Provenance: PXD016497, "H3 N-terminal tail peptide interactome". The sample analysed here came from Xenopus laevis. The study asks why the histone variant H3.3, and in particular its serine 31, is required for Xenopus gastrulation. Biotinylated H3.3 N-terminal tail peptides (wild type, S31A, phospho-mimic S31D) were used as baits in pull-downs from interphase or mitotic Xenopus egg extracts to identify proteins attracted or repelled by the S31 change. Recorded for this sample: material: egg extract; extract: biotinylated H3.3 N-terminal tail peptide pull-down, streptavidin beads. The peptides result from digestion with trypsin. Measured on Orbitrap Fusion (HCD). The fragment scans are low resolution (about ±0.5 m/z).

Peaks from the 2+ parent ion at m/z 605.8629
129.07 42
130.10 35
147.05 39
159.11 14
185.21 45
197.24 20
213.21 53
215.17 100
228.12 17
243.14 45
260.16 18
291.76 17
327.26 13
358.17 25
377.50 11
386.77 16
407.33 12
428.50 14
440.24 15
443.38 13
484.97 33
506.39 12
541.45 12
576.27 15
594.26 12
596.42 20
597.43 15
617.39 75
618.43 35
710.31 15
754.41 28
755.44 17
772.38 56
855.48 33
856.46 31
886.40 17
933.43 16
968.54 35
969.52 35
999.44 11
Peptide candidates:
1. EIITHPLFIK (99%)
PTMs: none | Molecular formula: C59H95N13O14 | Theoretical neutral mass: 1209.7121 Da | Intensity explained: 55% | Protein: Propionyl-CoA carboxylase alpha chain, mitochondrial (pcca.L, A0A1L8HH71) | Residues: 483-492 | Taxon: Xenopus laevis | Measured neutral mass: 1209.711 Da | Order taken from the database: P6-L7
Annotated peaks: y1 at 147.05, y2 at 260.16, y3 at 407.33, y5 at 617.39, y6 at 754.41, y7 at 855.48, y7^2+ at 428.50, y8 at 968.54, y8^2+ at 484.97, y9^2+ at 541.45, b2 at 243.14, b5 at 594.26, y1-H2O at 129.07, b4-NH3 at 440.24, b5-H2O at 576.27, b8-H2O at 933.43, a2 at 215.17, y5 isotope at 618.43, y6 isotope at 755.44